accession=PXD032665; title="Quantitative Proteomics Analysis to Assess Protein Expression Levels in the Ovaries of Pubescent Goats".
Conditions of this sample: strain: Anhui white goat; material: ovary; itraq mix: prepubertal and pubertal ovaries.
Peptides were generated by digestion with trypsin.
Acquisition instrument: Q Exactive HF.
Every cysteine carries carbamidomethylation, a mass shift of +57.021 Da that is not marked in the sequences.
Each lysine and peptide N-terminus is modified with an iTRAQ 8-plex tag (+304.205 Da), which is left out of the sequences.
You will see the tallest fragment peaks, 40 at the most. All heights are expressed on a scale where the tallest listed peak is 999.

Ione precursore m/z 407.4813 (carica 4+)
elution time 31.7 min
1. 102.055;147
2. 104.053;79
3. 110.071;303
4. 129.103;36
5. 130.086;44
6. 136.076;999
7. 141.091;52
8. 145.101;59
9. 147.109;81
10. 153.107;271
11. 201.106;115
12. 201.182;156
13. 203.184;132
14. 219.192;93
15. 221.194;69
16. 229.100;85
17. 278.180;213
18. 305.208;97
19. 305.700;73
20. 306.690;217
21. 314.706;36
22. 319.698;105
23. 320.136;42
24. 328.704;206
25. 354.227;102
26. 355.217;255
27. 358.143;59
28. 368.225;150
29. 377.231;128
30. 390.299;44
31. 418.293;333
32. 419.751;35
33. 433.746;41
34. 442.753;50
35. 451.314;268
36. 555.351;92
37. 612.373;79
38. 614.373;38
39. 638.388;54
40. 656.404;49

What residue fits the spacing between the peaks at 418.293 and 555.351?
Peak-to-peak difference 137.058; matches histidine (H), residue mass 137.059.

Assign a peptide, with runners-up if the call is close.
1) IHTPMEYK (prob. 0.99)

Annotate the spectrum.
y(1) +K 451.31
y(2) +Y 614.37
b(1) +I 418.29
b(2) +H 555.35
b(2) 2+ 278.18
b(3) +T 656.40
b(3) 2+ 328.70
b(4) 2+ +P 377.23
b(5) 2+ +M 442.75
b(3)-H2O 638.39
b(3)-H2O 2+ 319.70
b(4)-H2O 2+ 368.23
b(5)-H2O 2+ 433.75
a(1) 390.30
internal-PM-CO 201.11
internal-PM 229.10
internal-PME 358.14
imm. E 102.06
imm. M 104.05
imm. H 110.07
imm. Y 136.08
whole tag 305.21

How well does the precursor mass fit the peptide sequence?
Calc. m/z 407.4838, error -6.1 ppm.

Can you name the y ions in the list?
y1 and y2.

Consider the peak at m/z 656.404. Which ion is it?
At m/z 656.404 the ion is b(3), which denotes the first 3 residues (IHT), charge 1+.